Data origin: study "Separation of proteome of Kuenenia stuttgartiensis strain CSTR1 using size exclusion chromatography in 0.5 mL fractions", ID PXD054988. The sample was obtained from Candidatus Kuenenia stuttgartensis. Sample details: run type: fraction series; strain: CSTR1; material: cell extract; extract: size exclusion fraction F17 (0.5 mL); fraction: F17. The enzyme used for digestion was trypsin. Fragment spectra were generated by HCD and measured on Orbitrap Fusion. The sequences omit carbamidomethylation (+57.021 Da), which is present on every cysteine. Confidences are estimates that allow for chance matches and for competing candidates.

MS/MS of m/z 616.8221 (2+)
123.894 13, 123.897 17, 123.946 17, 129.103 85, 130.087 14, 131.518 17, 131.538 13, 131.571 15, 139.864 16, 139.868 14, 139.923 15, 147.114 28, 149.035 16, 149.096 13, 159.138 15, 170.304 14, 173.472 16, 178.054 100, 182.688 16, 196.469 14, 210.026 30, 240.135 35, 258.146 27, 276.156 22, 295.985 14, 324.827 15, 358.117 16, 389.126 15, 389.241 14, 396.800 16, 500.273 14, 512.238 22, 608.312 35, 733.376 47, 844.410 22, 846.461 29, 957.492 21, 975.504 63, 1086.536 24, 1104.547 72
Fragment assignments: 147.114 y1 +K | 276.156 y2 +E | 389.241 y3 +L | 733.376 y6 +SEQ | 846.461 y7 +L | 975.504 y8 +E | 1104.547 y9 +E | 258.146 b2 +KE | 500.273 b4 +EL | 844.410 b7 +SEQ | 957.492 b8 +L | 1086.536 b9 +E | 129.103 y1-H2O | 130.087 y1-NH3 | 240.135 b2-H2O | 608.312 prec-NH3^2+
Proposed peptides:
1. KEELSEQLEK, near certain, 99%
Formula: C52H89N13O21
Explained intensity: 54%
Backbone bonds with an ion: 7 of 9
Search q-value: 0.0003
Protein match: CO-methylating acetyl-CoA synthase (acsB, Q1PYY9)
Position in protein: 674-683
Precursor neutral mass: 1231.630 Da
Peptide ends: one end was not made by the enzyme
Order not fixed by the main ion series: S5-Q7